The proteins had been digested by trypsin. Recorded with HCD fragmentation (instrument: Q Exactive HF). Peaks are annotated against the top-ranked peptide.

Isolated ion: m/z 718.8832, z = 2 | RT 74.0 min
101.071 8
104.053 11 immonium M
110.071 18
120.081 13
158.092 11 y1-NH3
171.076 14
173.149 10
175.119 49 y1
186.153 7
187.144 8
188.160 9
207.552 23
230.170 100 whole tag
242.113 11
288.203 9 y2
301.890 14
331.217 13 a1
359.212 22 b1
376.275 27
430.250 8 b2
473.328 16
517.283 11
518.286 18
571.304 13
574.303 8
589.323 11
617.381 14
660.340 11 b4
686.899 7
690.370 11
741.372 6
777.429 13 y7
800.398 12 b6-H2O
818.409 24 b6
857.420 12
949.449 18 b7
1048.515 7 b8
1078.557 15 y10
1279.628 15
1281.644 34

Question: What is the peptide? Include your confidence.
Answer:
* [TMT6plex]-EATEGTMVTLR (very strong)